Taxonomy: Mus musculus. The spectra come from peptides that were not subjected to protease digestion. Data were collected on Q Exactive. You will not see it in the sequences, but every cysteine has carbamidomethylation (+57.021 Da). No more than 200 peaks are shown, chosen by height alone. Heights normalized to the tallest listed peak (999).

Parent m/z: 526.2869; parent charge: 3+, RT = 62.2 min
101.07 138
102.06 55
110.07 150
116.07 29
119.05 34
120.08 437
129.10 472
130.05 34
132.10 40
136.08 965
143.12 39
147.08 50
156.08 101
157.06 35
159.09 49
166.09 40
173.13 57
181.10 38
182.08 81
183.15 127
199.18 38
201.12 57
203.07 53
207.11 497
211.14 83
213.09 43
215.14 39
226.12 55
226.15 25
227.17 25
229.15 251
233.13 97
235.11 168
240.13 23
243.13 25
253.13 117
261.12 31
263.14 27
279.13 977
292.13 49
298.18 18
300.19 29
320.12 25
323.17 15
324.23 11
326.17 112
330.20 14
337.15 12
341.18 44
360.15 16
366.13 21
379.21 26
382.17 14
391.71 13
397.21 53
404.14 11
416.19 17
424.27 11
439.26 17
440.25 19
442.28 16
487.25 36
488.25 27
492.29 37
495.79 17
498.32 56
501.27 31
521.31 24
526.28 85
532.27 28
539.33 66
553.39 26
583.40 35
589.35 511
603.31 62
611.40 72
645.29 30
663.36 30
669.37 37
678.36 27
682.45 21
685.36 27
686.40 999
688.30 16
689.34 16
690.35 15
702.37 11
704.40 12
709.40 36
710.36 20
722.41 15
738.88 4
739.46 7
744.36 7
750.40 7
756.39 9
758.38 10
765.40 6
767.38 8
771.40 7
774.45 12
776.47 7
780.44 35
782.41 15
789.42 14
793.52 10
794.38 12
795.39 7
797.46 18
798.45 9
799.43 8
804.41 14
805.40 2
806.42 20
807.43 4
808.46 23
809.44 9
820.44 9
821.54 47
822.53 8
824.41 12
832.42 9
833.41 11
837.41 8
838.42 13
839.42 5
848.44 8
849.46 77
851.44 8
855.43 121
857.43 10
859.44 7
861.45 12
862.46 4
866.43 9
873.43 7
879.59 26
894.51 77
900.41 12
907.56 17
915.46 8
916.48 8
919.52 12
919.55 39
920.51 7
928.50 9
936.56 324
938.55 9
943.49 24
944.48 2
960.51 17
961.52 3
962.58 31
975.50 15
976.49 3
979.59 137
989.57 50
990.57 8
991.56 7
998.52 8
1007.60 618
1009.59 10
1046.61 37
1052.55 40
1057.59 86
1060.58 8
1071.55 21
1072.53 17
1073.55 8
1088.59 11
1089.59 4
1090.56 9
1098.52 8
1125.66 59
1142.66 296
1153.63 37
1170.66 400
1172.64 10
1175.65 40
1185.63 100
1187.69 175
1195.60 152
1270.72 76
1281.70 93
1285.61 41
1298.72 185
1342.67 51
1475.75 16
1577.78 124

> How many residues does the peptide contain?
Residue count: 13.

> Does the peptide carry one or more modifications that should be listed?
None to report.

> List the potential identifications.
KVNRIPLDAYQPY - 99%

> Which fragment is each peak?
279.13 → y2
136.08 → imm(Y)
1007.60 → b9
1170.66 → b10
936.56 → b8
1298.72 → b11
326.17 → int PLD
1281.70 → b11-17
211.14 → b2-17
182.08 → y1
1270.72 → a11
611.40 → b5
498.32 → b4
397.21 → int PLDA
821.54 → b7
919.55 → b8-17
1153.63 → b10-17
583.40 → a5
261.12 → y2-18
495.79 → b9-17(2+)
324.23 → int IPL

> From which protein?
Mitotic interactor and substrate of PLK1 (Misp, Q9D279), residues 384 to 396.

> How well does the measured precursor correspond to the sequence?
The mass error is -1.3 ppm, as the calculated m/z is 526.2876.

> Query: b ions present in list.
b4, b5, b7, b8, b9, b10 and b11.

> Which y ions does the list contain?
y1 and y2.